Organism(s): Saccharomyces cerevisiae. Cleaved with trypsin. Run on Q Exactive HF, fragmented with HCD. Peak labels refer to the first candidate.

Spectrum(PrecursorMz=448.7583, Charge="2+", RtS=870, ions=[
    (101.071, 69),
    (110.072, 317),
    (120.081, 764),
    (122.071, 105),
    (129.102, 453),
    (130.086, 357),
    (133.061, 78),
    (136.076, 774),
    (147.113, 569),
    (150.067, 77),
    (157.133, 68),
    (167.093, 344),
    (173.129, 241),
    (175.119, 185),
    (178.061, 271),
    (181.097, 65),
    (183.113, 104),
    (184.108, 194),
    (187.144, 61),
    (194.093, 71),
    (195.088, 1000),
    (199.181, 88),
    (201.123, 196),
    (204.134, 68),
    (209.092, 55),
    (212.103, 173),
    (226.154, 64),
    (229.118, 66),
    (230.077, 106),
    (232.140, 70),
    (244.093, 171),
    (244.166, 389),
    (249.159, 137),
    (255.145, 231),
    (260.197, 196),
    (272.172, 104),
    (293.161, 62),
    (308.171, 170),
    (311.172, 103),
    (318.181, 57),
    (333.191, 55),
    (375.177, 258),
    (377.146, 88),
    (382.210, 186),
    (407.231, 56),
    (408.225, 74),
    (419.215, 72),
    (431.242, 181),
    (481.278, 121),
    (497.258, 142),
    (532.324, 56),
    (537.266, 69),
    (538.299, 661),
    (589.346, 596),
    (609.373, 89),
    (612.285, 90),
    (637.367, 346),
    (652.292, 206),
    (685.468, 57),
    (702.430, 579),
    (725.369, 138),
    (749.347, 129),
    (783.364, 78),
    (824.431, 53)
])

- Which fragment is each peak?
  175.119 [y(1) +R] | 272.172 [y(2) +P] | 532.324 [y(4) +FL] | 589.346 [y(5) +G] | 702.430 [y(6) +L] | 195.088 [b(2) +GH] | 308.171 [b(3) +L] | 255.145 [y(2)-17] | 167.093 [a(2)] | 318.181 [internal LGF] | 110.072 [H immonium] | 120.081 [F immonium]

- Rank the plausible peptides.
  GHLGFLPR
Certainty: confident, 98%

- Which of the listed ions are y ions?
  y1, y2, y4, y5 and y6.